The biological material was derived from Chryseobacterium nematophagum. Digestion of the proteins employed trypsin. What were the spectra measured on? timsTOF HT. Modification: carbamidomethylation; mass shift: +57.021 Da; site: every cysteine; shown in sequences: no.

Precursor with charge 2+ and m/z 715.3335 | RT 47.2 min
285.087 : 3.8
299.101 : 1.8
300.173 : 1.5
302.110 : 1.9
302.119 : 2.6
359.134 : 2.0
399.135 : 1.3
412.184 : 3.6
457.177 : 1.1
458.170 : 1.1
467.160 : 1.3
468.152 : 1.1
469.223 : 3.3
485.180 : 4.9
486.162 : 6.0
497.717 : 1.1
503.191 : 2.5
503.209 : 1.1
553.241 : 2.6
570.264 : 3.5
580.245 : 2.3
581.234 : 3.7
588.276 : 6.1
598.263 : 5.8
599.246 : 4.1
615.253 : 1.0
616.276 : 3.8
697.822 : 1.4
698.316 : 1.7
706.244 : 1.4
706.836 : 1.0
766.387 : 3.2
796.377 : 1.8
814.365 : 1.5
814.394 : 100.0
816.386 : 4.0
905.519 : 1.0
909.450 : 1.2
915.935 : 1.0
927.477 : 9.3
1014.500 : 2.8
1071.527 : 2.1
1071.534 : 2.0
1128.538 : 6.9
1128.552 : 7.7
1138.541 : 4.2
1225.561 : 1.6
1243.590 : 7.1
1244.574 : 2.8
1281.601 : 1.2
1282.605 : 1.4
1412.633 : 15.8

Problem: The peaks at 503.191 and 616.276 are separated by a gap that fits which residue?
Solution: Taking the difference yields 113.085, in agreement with leucine or isoleucine (L/I), residue mass 113.084.

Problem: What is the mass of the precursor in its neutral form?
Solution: Computed: 1428.652 Da. Method: (m/z − 1.00728) × 2.

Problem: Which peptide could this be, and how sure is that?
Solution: WDGGSIPFTYMR
How sure: very strong, 99%

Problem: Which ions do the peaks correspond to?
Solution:
469.22	y3 +YMR
570.26	y4 +T
814.39	y6 +PF
927.48	y7 +I
1014.50	y8 +S
1071.53	y9 +G
1128.55	y10 +G
1243.59	y11 +D
302.11	b2 +WD
359.13	b3 +G
503.19	b5 +GS
616.28	b6 +I
553.24	y4-NH3
796.38	y6-H2O
909.45	y7-H2O
1225.56	y11-H2O
485.18	b5-H2O
598.26	b6-H2O
588.28	a6
412.18	internal FTY

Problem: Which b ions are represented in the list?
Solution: b2, b3, b5 and b6.

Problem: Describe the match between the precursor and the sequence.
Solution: Using the theoretical m/z of 715.3321, one obtains an error of +2.0 ppm.

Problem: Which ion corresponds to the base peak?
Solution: m/z 814.394 is labelled y6, which refers to the last 6 residues (PFTYMR), charge 1+.